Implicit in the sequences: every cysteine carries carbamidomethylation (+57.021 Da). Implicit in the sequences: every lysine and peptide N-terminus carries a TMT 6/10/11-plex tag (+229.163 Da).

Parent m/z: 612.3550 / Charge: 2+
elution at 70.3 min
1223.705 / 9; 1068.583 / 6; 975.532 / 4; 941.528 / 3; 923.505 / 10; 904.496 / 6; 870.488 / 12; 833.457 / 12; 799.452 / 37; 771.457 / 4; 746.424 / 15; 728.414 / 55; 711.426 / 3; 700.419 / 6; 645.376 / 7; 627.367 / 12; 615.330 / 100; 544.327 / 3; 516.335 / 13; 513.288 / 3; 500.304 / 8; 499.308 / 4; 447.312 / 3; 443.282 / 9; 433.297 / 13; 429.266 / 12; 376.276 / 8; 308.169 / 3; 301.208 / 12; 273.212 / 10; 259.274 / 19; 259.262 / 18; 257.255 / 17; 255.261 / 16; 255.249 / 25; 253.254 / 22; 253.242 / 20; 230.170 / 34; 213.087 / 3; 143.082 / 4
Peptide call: APDTYAK (confidence 90%)
Chemical formula: C50[13C]8H92N10[15N]2O16
Precursor error: -0.7 ppm
Cleavages seen: 4 of 6
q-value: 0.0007
Precursor neutral mass: 1222.695 Da
Fragment assignments: 230.170 = intact tag, 301.208 = b1, 923.505 = y6, 273.212 = a1, 1223.705 = parent, 376.276 = y1, 711.426 = y4, 447.312 = y2, 513.288 = b3

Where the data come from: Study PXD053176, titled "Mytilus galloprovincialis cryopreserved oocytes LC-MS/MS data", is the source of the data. Sample: Mytilus galloprovincialis. Recorded for this sample: material: oocytes; multiplexed conditions: seawater control, DMSO 1.5 M, ethylene glycol 1.5 M, each cryoprotectant with flash freezing or monitored slow freezing; fraction: 4. The protease used was trypsin. Mass spectrometer used: LTQ Orbitrap Elite.